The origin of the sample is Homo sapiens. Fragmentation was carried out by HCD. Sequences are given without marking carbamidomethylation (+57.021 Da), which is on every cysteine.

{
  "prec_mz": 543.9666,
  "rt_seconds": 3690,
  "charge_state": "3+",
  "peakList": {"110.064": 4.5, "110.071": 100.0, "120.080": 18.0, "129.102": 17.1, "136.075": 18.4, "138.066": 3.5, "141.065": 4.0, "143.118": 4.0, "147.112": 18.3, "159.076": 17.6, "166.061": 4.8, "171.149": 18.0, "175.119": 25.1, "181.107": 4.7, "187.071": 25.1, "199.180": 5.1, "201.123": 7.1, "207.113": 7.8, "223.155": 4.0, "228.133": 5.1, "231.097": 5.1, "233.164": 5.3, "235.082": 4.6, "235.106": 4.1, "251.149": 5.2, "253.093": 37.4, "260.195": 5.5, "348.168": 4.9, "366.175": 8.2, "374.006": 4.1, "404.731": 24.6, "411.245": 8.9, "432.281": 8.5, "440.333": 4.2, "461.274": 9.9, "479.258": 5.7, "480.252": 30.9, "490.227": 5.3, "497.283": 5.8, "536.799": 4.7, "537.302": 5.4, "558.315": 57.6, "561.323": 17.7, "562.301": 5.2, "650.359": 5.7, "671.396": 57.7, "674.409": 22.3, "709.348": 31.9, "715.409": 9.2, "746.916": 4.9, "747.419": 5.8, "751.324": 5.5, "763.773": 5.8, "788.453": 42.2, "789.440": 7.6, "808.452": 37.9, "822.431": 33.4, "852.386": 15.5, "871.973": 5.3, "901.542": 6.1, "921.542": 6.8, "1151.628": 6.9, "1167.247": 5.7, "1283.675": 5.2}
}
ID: HDILTEIHLFVHR
Confidence: confident, 99%
Alternative assignments: none close
Formula: C75H116N22O19
Calculated mass: 1628.8787 Da
Precursor error: -0.5 ppm
Explained intensity: 61%
Backbone bonds with an ion: 10 of 12
Source protein: Replication factor C subunit 5 (RFC5, P40937)
Protein's organism: Homo sapiens
Neutral mass: 1628.878 Da
Annotation:
175.119 y1
411.245 y3
558.315 y4
671.396 y5
808.452 y6
404.731 y6(2+)
921.542 y7
461.274 y7(2+)
1151.628 y9
746.916 y12(2+)
253.093 b2
366.175 b3
479.258 b4
709.348 b6
822.431 b7
480.252 b8(2+)
536.799 b9(2+)
235.082 b2-H2O
348.168 b3-H2O
562.301 b5-H2O
223.155 int. IH-CO
231.097 int. TE
251.149 int. IH
497.283 int. HLFV
110.071 immonium H
120.080 immonium F
537.302 b9(2+) M+1
747.419 y12(2+) M+1